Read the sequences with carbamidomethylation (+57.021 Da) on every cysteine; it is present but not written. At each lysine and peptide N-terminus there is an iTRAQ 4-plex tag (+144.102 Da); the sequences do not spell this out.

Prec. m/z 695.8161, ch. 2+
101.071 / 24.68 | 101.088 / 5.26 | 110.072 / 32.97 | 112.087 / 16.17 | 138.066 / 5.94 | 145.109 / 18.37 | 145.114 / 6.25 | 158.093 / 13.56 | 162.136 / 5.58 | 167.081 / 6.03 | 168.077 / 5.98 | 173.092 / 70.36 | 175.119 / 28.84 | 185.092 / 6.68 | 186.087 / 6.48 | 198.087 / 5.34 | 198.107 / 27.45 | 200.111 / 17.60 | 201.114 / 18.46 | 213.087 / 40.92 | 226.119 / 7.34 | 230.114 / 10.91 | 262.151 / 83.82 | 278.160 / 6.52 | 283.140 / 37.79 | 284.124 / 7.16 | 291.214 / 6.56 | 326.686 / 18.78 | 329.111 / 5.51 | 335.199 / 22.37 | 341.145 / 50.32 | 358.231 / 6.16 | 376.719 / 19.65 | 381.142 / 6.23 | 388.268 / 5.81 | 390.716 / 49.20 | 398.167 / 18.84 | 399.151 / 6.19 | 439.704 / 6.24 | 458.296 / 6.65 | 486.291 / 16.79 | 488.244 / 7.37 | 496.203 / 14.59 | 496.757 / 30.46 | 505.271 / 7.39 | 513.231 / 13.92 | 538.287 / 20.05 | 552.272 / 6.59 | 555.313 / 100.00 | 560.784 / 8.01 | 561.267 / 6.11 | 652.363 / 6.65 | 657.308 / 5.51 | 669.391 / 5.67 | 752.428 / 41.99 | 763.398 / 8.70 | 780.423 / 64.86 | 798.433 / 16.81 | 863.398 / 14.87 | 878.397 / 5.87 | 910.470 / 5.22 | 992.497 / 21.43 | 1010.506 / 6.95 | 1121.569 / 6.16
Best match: RGQS[Phospho]PQPDQGP
Assignment confidence: 99%
Formula: C51[13C]3H88N18[15N]O22P
Calculated mass: 1389.6160 Da
Cleavages seen: 4 of 10
From protein: Retinoic acid receptor gamma (Rarg, P18911)
Taxon: Mus musculus
Precursor neutral mass: 1389.618 Da
Labelled peaks:
101.071 / 24.68 Imm-Q | 101.088 / 5.26 ? | 110.072 / 32.97 ? | 112.087 / 16.17 Imm-R-NH3 | 138.066 / 5.94 ? | 145.109 / 18.37 tag ion | 145.114 / 6.25 ? | 158.093 / 13.56 ? | 162.136 / 5.58 ? | 167.081 / 6.03 ? | 168.077 / 5.98 ? | 173.092 / 70.36 y2 | 175.119 / 28.84 ? | 185.092 / 6.68 ? | 186.087 / 6.48 ? | 198.087 / 5.34 ? | 198.107 / 27.45 ? | 200.111 / 17.60 ? | 201.114 / 18.46 ? | 213.087 / 40.92 ? | 226.119 / 7.34 ? | 230.114 / 10.91 ? | 262.151 / 83.82 ? | 278.160 / 6.52 ? | 283.140 / 37.79 y3-H2O | 284.124 / 7.16 y3-NH3 | 291.214 / 6.56 ? | 326.686 / 18.78 b5-H3PO4++ | 329.111 / 5.51 ? | 335.199 / 22.37 ? | 341.145 / 50.32 internal-QPD | 358.231 / 6.16 b2 | 376.719 / 19.65 ? | 381.142 / 6.23 ? | 388.268 / 5.81 ? | 390.716 / 49.20 b6-H3PO4++ | 398.167 / 18.84 y4-H2O | 399.151 / 6.19 y4-NH3 | 439.704 / 6.24 b6++ | 458.296 / 6.65 a3 | 486.291 / 16.79 b3 | 488.244 / 7.37 ? | 496.203 / 14.59 y5-NH3 | 496.757 / 30.46 b8-H3PO4++ | 505.271 / 7.39 ? | 513.231 / 13.92 y5 | 538.287 / 20.05 ? | 552.272 / 6.59 ? | 555.313 / 100.00 b4-H3PO4 | 560.784 / 8.01 b9-H3PO4++ | 561.267 / 6.11 ? | 652.363 / 6.65 b5-H3PO4 | 657.308 / 5.51 ? | 669.391 / 5.67 ? | 752.428 / 41.99 ? | 763.398 / 8.70 ? | 780.423 / 64.86 b6-H3PO4 | 798.433 / 16.81 ? | 863.398 / 14.87 ? | 878.397 / 5.87 b6 | 910.470 / 5.22 ? | 992.497 / 21.43 b8-H3PO4 | 1010.506 / 6.95 ? | 1121.569 / 6.16 ?

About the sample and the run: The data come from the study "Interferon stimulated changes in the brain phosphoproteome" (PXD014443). The origin of the sample is Mus musculus. Protease used: trypsin. The instrument in this experiment was Q Exactive.